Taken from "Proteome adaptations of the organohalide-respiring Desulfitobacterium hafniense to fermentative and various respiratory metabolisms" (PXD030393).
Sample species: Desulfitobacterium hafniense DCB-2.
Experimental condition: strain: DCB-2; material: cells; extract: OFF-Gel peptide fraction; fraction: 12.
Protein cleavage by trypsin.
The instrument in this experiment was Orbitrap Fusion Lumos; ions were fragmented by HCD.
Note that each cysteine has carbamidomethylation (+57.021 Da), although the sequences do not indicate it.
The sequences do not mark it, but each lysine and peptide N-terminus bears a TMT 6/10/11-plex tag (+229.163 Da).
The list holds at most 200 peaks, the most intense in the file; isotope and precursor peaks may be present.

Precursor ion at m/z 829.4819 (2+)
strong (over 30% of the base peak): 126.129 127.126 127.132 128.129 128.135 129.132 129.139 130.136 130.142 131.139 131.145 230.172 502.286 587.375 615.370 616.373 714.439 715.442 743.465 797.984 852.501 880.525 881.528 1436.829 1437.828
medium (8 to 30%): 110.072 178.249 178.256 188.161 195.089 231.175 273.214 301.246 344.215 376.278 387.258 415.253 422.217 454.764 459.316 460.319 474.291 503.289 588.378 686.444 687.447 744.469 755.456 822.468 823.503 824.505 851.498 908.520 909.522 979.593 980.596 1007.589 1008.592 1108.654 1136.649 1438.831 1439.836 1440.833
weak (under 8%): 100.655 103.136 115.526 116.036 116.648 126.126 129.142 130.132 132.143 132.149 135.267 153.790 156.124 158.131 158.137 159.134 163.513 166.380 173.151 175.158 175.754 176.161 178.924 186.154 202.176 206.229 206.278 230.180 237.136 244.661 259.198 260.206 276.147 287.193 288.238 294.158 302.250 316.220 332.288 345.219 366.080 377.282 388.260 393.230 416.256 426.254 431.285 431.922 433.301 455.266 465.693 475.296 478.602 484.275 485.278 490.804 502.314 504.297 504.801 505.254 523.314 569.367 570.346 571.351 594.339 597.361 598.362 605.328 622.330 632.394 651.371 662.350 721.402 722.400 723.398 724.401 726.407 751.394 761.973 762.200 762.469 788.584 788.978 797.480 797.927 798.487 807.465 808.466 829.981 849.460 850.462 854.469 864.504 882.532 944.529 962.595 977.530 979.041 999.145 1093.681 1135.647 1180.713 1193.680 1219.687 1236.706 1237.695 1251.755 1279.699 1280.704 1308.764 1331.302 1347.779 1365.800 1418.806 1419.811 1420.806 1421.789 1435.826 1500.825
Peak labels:
376.278  y1 +K
523.314  y2 +M[Oxidation]
651.371  y3 +Q
807.465  y5 +GV
944.529  y6 +H
287.193  b1 +G
344.215  b2 +G
415.253  b3 +A
502.286  b4 +S
615.370  b5 +L
714.439  b6 +V
851.498  b7 +H
426.254  b7 2+
908.520  b8 +G
454.764  b8 2+
1007.589  b9 +V
1135.647  b10 +Q
459.316  y2-CH4SO
743.465  y5-CH4SO
484.275  b4-H2O
597.361  b5-H2O
259.198  a1
316.220  a2
387.258  a3
474.291  a4
587.375  a5
686.444  a6
823.503  a7
880.525  a8
979.593  a9
797.480  precursor-CH4SO 2+
294.158  int(VHG)
393.230  int(VHGV)
422.217  int(HGVQ)
110.072  Imm-H
230.172  tag ion
126.126  tag reporter
126.129  tag reporter
127.126  tag reporter
127.132  tag reporter
128.129  tag reporter
128.135  tag reporter
129.132  tag reporter
129.139  tag reporter
129.142  tag reporter
130.132  tag reporter
130.136  tag reporter
130.142  tag reporter
131.139  tag reporter
131.145  tag reporter
132.143  tag reporter isotope
132.149  tag reporter isotope
231.175  tag ion isotope
345.219  b2 isotope
377.282  y1 isotope
388.260  a3 isotope
416.256  b3 isotope
455.266  b8 2+ isotope
460.319  y2-CH4SO isotope
475.296  a4 isotope
485.278  b4-H2O isotope
503.289  b4 isotope
504.297  b4 2nd isotope
588.378  a5 isotope
598.362  b5-H2O isotope
616.373  b5 isotope
687.447  a6 isotope
715.442  b6 isotope
744.469  y5-CH4SO isotope
808.466  y5 isotope
824.505  a7 isotope
881.528  a8 isotope
882.532  a8 2nd isotope
909.522  b8 isotope
Rank 1: GGASLVHGVQM[Oxidation]K [99%]
Molecular formula: C66[13C]8H126N18[15N]2O20S
Theoretical neutral mass: 1656.9387 Da
Matched intensity: 72%
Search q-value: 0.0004
Observed mass: 1656.949 Da